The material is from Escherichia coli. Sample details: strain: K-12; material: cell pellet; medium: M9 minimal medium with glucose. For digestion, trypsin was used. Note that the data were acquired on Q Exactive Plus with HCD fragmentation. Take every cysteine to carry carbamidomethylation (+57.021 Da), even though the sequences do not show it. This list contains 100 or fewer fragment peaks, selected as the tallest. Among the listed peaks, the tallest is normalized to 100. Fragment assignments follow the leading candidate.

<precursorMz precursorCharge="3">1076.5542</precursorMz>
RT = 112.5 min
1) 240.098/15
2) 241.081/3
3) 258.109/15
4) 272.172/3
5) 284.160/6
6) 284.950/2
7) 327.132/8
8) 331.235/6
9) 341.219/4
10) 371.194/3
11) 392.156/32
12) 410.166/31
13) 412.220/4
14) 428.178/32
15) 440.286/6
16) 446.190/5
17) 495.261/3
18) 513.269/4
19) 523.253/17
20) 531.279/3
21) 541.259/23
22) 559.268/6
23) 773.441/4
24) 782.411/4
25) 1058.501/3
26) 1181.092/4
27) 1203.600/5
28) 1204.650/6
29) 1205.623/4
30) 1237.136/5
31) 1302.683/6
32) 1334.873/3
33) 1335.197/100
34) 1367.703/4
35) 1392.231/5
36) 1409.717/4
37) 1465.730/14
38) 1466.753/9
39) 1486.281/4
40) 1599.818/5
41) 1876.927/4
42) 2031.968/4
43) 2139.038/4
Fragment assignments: 1335.197 is y25²⁺ | 428.178 is b4-H2O | 541.259 is b5-H2O | 258.109 is b2 | 240.098 is b2-H2O | 1465.730 is y13 | 327.132 is b3-H2O | 559.268 is b5 | 331.235 is y3 | 1302.683 is y12 | 1237.136 is y23²⁺ | 446.190 is b4 | 1203.600 is y11 | 2031.968 is y18 | 773.441 is y7 | 531.279 is a5 | 241.081 is b2-NH3
Best candidate: EQSTIPVITGGIGVCHIYVDESVEIAEALK
Match probability: 0.90
PTMs: only the fixed ones
Elemental formula: C142H231N35O48S
Monoisotopic mass: 3226.6431 Da
Cleavages seen: 10 of 29
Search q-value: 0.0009
Source protein: Gamma-glutamyl phosphate reductase (proA, P07004)
Location: 211-240
Protein's organism: Escherichia coli
Measured neutral mass: 3226.641 Da
Order not fixed by the main ion series: E1-Q2, S3-T4, P6-V7, I8-I12, G13-I17, D20-V23, E24-E27, A28-K30